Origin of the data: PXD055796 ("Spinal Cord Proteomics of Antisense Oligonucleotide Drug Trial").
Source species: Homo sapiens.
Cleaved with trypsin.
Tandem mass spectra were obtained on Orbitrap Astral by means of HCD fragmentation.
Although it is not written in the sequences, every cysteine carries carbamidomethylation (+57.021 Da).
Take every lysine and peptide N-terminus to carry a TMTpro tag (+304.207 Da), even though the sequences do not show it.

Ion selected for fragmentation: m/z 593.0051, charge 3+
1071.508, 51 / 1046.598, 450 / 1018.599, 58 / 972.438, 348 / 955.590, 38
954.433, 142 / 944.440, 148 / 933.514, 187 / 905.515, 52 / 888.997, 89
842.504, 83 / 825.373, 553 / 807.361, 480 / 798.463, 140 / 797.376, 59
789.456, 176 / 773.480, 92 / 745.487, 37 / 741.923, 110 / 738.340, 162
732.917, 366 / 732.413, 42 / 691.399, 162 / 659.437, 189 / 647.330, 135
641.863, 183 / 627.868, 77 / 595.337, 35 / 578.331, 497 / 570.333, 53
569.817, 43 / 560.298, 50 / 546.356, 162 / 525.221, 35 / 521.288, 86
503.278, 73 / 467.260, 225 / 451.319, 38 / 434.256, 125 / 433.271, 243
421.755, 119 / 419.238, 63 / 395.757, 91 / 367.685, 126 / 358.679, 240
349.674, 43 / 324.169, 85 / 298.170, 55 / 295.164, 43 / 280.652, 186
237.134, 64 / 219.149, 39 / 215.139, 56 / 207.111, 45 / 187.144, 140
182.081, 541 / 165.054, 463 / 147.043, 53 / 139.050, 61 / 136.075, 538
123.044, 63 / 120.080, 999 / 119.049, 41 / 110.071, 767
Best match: QLLNCLHVVTLY (99%)
PTMs: only the fixed ones
Matched intensity: 41%
Backbone bonds with an ion: 10 of 11
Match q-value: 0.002
From protein: Glycogen phosphorylase, brain form (PYGB, P11216)
Position in protein: 577-588
Species: Homo sapiens
Measured neutral mass: 1775.993 Da
Termini: one end was not made by the enzyme
Residues whose order the peaks leave open: H7-V8
Fragment ions: 182.08: y1; 295.16: y2; 433.27: b1; 546.36: b2; 659.44: b3; 773.48: b4; 933.51: b5; 1046.60: b6; 641.86: b8++; 691.40: b9++; 741.92: b10++; 798.46: b11++; 732.92: b10-H2O++; 789.46: b11-H2O++; 745.49: a4; 905.52: a5; 1018.60: a6; 889.00: precursor++; 525.22: internal-NCLH; 110.07: Imm-H; 136.08: Imm-Y